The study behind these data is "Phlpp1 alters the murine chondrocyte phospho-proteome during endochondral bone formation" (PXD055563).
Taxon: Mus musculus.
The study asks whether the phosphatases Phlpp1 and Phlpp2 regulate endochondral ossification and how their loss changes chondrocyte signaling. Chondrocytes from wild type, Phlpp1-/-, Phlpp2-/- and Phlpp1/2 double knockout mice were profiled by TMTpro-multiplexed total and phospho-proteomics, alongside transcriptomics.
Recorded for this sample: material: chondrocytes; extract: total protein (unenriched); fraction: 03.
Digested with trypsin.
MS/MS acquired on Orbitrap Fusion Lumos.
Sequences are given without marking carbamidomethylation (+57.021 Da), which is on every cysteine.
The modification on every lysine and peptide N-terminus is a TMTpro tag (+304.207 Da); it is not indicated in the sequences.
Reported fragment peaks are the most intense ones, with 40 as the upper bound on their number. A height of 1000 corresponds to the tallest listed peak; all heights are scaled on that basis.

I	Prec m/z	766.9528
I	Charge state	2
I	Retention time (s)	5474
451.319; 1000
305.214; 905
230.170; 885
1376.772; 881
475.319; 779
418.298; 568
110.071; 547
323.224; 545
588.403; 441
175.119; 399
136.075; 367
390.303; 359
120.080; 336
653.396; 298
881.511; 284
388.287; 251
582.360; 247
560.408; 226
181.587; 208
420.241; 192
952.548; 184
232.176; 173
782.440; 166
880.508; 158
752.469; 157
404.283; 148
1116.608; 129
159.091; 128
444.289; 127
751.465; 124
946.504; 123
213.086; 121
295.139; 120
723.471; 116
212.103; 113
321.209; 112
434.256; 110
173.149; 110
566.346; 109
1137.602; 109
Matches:
#1 LGIYEAMK: 99%
Modifications: only the fixed ones; Share of listed intensity explained: 47%; Bonds covered: 7 of 7; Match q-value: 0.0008; From protein: Desmoplakin (Dsp, E9Q557); Residues: 2284-2291; Protein's organism: Mus musculus; Measured neutral mass: 1531.891 Da; Residues whose order the peaks leave open: none
Peak identities:
451.319  y1
582.360  y2
653.396  y3
782.440  y4
418.298  b1
475.319  b2
588.403  b3
751.465  b4
880.508  b5
390.303  a1
560.408  a3
723.471  a4
136.075  imm Y
305.214  intact tag